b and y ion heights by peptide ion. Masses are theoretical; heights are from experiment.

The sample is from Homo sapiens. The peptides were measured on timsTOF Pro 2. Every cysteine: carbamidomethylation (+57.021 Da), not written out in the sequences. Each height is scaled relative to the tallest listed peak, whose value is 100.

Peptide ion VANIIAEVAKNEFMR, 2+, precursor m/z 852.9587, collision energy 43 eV
Mz = 285.156, int = 59, label = b3+ | Mz = 306.159, int = 14, label = y2+
Mz = 398.240, int = 100, label = b4+ | Mz = 453.228, int = 5, label = y3+
Mz = 511.324, int = 17, label = b5+ | Mz = 582.361, int = 21, label = b6+
Mz = 696.313, int = 5, label = y5+ | Mz = 711.404, int = 38, label = b7+
Mz = 810.472, int = 22, label = b8+ | Mz = 824.408, int = 14, label = y6+
Mz = 895.445, int = 20, label = y7+ | Mz = 994.514, int = 23, label = y8+
Mz = 1123.556, int = 14, label = y9+ | Mz = 1123.647, int = 6, label = b11+
Mz = 1194.594, int = 34, label = y10+ | Mz = 1252.690, int = 11, label = b12+
Mz = 1307.678, int = 23, label = y11+ | Mz = 1530.798, int = 11, label = b14+
Mz = 1534.805, int = 14, label = y13+

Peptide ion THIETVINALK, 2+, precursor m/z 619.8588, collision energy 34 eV
Mz = 239.114, int = 100, label = b2+ | Mz = 352.198, int = 44, label = b3+
Mz = 445.277, int = 19, label = y4+ | Mz = 481.241, int = 21, label = b4+
Mz = 558.361, int = 5, label = y5+ | Mz = 582.288, int = 6, label = b5+
Mz = 657.429, int = 18, label = y6+ | Mz = 681.357, int = 22, label = b6+
Mz = 758.477, int = 5, label = y7+ | Mz = 794.441, int = 24, label = b7+
Mz = 887.520, int = 28, label = y8+ | Mz = 908.484, int = 23, label = b8+
Mz = 979.521, int = 15, label = b9+ | Mz = 1000.604, int = 11, label = y9+
Mz = 1092.605, int = 20, label = b10+

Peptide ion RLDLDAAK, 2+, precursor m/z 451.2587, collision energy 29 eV
Mz = 218.150, int = 22, label = y2+ | Mz = 270.192, int = 7, label = b2+
Mz = 289.187, int = 16, label = y3+ | Mz = 385.219, int = 85, label = b3+
Mz = 404.214, int = 8, label = y4+ | Mz = 498.303, int = 29, label = b4+
Mz = 517.298, int = 8, label = y5+ | Mz = 613.330, int = 100, label = b5+
Mz = 632.325, int = 8, label = y6+ | Mz = 684.367, int = 51, label = b6+
Mz = 745.409, int = 7, label = y7+ | Mz = 755.405, int = 4, label = b7+

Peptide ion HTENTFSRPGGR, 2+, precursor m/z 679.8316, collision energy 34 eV
Mz = 386.215, int = 21, label = y4+ | Mz = 482.199, int = 45, label = b4+
Mz = 583.247, int = 53, label = b5+ | Mz = 730.315, int = 42, label = b6+
Mz = 776.416, int = 72, label = y7+ | Mz = 817.348, int = 62, label = b7+
Mz = 1127.523, int = 91, label = b10+ | Mz = 1184.544, int = 100, label = b11+

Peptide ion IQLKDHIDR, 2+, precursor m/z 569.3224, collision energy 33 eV
Mz = 242.150, int = 32, label = b2+ | Mz = 403.230, int = 39, label = y3+
Mz = 540.289, int = 100, label = y4+ | Mz = 598.356, int = 45, label = b5+
Mz = 655.316, int = 57, label = y5+ | Mz = 783.411, int = 45, label = y6+
Mz = 896.495, int = 11, label = y7+ | Mz = 1024.553, int = 37, label = y8+

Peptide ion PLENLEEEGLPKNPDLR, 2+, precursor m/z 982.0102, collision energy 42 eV
Mz = 288.203, int = 75, label = y2+ | Mz = 500.283, int = 51, label = y4+
Mz = 567.314, int = 100, label = b5+ | Mz = 614.326, int = 36, label = y5+
Mz = 696.356, int = 34, label = b6+ | Mz = 839.473, int = 15, label = y7+
Mz = 954.441, int = 66, label = b8+ | Mz = 1124.547, int = 52, label = b10+
Mz = 1138.621, int = 19, label = y10+ | Mz = 1267.664, int = 16, label = y11+
Mz = 1396.707, int = 31, label = y12+ | Mz = 1675.817, int = 48, label = b15+

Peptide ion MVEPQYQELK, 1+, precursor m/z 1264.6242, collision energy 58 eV
Mz = 360.159, int = 29, label = b3+ | Mz = 389.239, int = 20, label = y3+
Mz = 457.212, int = 64, label = b4+ | Mz = 517.298, int = 37, label = y4+
Mz = 585.270, int = 34, label = b5+ | Mz = 680.361, int = 23, label = y5+
Mz = 748.333, int = 73, label = b6+ | Mz = 876.392, int = 100, label = b7+
Mz = 905.473, int = 23, label = y7+ | Mz = 1005.435, int = 59, label = b8+
Mz = 1034.515, int = 12, label = y8+ | Mz = 1118.519, int = 21, label = b9+

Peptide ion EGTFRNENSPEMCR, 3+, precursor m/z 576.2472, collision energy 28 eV
Mz = 346.646, int = 76, label = y5++ | Mz = 466.190, int = 29, label = y3+
Mz = 595.233, int = 21, label = y4+ | Mz = 646.777, int = 48, label = y10++
Mz = 692.285, int = 100, label = y5+ | Mz = 720.311, int = 74, label = y11++
Mz = 770.835, int = 20, label = y12++ | Mz = 779.317, int = 9, label = y6+
Mz = 834.374, int = 31, label = b7+ | Mz = 948.417, int = 35, label = b8+
Mz = 1035.449, int = 12, label = b9+

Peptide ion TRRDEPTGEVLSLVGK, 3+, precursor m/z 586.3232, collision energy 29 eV
Mz = 204.134, int = 38, label = y2+ | Mz = 265.146, int = 25, label = b4++
Mz = 303.203, int = 11, label = y3+ | Mz = 329.667, int = 62, label = b5++
Mz = 416.287, int = 10, label = y4+ | Mz = 521.749, int = 73, label = b9++
Mz = 529.284, int = 39, label = b4+ | Mz = 571.283, int = 10, label = b10++
Mz = 616.403, int = 10, label = y6+ | Mz = 627.826, int = 73, label = b11++
Mz = 671.341, int = 92, label = b12++ | Mz = 672.356, int = 63, label = y13++
Mz = 715.471, int = 76, label = y7+ | Mz = 727.884, int = 100, label = b13++
Mz = 777.418, int = 29, label = b14++ | Mz = 805.928, int = 49, label = b15++
Mz = 1099.636, int = 20, label = y11+ | Mz = 1228.678, int = 34, label = y12+

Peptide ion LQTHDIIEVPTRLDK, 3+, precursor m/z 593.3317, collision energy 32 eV
Mz = 262.140, int = 69, label = y2+ | Mz = 365.216, int = 47, label = y6++
Mz = 414.751, int = 59, label = y7++ | Mz = 479.272, int = 51, label = y8++
Mz = 595.283, int = 28, label = b5+ | Mz = 632.373, int = 88, label = y5+
Mz = 649.869, int = 17, label = y11++ | Mz = 702.386, int = 35, label = b12++
Mz = 708.367, int = 53, label = b6+ | Mz = 729.425, int = 50, label = y6+
Mz = 768.923, int = 49, label = y13++ | Mz = 821.452, int = 86, label = b7+
Mz = 828.494, int = 100, label = y7+ | Mz = 950.494, int = 81, label = b8+
Mz = 957.536, int = 86, label = y8+ | Mz = 1070.620, int = 33, label = y9+
Mz = 1298.731, int = 28, label = y11+